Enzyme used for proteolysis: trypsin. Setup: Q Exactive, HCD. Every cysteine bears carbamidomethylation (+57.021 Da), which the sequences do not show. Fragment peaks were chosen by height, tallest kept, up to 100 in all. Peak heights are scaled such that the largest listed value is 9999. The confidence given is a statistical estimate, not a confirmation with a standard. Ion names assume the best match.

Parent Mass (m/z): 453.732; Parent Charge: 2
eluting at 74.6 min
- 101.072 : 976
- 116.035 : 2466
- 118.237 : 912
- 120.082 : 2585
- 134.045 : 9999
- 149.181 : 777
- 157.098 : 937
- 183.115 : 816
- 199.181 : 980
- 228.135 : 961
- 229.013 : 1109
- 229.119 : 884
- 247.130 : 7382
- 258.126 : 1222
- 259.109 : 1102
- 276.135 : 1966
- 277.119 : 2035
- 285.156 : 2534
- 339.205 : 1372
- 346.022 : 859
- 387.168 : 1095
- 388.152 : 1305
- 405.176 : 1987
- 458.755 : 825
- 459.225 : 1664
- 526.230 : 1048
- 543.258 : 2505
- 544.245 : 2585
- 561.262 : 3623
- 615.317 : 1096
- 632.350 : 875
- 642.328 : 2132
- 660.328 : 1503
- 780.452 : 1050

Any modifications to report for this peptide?
No modifications to list.

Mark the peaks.
mz,ion
101.072,a1
116.035,y1-H2O
120.082,Imm-F
134.045,y1
157.098,int VG
229.119,y2-H2O
247.130,y2
258.126,b2-H2O
259.109,b2-NH3
276.135,b2
277.119,int FE
387.168,b3-H2O
388.152,b3-NH3
405.176,b3
543.258,b5-H2O
544.245,b5-NH3
561.262,b5
642.328,b6-H2O
660.328,b6

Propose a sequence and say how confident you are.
{"QFEVGVLD": "99%"}

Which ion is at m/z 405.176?
The identity of the m/z 405.176 peak is b3: the first 3 residues (QFE), charge 1+.

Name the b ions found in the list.
b2, b3, b5 and b6.

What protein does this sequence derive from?
Serine decarboxylase (AXG93_1420s1010, A0A176VWP5), residues 173 to 180.